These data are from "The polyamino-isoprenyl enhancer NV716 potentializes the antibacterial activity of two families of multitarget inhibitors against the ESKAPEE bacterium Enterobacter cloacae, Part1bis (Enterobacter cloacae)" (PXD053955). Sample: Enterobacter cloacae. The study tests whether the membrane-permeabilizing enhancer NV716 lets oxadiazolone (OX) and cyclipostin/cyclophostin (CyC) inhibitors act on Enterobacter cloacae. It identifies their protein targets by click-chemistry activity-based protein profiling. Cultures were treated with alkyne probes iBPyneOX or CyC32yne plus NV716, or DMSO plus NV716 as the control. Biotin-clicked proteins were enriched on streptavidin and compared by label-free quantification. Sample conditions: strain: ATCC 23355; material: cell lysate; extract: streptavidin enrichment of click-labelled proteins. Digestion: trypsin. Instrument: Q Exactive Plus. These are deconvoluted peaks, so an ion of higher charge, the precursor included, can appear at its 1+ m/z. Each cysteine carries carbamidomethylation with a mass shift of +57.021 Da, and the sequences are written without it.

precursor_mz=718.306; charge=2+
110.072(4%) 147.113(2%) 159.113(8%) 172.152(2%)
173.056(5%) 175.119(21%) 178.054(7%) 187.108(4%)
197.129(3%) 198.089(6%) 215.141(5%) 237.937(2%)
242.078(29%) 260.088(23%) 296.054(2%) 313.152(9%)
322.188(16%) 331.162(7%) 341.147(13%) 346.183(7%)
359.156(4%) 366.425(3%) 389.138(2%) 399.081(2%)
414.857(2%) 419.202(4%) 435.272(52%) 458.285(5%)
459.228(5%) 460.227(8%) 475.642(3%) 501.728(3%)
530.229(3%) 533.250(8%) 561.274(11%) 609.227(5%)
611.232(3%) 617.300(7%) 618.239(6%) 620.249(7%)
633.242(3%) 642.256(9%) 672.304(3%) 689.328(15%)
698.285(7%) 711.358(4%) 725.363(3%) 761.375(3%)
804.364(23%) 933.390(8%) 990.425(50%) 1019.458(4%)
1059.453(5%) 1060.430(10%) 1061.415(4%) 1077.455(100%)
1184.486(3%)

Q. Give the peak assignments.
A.
- 175.119: y1 +R
- 346.183: y3 +NG
- 460.227: y4 +N
- 561.274: y5 +T
- 689.328: y6 +Q
- 804.364: y7 +D
- 990.425: y9 +GE
- 1077.455: y10 +S
- 173.056: b2 +N[Deamidated]G
- 260.088: b3 +S
- 359.156: b4 +V
- 672.304: y6-17
- 1059.453: y10-18
- 1060.430: y10-17
- 530.229: y10-18^2
- 242.078: b3-18
- 341.147: b4-18
- 331.162: a4
- 159.113: int SV-28
- 187.108: int SV

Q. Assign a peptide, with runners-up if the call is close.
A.
- N[Deamidated]GSVSGEDQTNNGR [98%]

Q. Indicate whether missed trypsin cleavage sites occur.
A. Missed sites: 0.

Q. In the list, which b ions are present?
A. b2, b3 and b4.

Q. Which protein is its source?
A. Porin OmpC (HWQ14_12305, A0A7H8UFP2), residues 174 to 187 (other genes whose proteins hold it: 1).

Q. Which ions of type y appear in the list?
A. y1, y3, y4, y5, y6, y7, y9 and y10.